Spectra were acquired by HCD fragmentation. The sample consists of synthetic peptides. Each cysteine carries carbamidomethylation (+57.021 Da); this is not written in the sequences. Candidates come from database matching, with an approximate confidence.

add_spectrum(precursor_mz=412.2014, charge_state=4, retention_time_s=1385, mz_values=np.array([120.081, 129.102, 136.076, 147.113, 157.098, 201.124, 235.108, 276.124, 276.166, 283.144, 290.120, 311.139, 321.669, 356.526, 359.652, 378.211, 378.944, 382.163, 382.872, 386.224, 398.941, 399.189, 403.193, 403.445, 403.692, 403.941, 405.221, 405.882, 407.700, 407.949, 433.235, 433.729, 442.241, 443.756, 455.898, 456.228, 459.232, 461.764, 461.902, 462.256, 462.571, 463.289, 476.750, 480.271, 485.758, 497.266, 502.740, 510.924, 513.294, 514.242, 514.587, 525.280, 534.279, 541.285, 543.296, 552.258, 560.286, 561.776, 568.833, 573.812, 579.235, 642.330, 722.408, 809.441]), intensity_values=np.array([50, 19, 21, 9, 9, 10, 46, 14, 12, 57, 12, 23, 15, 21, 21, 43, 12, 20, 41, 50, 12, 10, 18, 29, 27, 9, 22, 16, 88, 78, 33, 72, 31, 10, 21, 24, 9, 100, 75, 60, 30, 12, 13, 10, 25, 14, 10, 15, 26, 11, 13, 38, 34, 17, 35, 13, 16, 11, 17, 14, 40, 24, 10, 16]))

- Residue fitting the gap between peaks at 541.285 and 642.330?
  Spacing 101.045 -> threonine (T), residue mass 101.048.

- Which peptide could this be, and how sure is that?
  DFRCPSQLTQHTR
Assignment confidence: 99%

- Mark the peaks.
  - 120.081: Imm-F
- 235.108: a2
- 276.166: y2
- 290.120: b4++
- 321.669: y5++
- 356.526: y9+++
- 378.211: y6++
- 382.163: b6++
- 407.700: precursor-H2O++++
- 407.949: precursor-NH3++++
- 433.235: y7-H2O++
- 433.729: y7-NH3++
- 442.241: y7++
- 461.902: y11+++
- 476.750: y8-H2O++
- 485.758: y8++
- 502.740: b8++
- 510.924: y12+++
- 525.280: y9-H2O++
- 534.279: y9++
- 541.285: y4
- 579.235: b4
- 642.330: y5

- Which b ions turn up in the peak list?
  b4, b6 and b8.

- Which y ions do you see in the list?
  y2, y4, y5, y6, y7, y8, y9, y11 and y12.

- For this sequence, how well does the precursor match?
  theoretical_mz=412.2020; error=-1.6 ppm.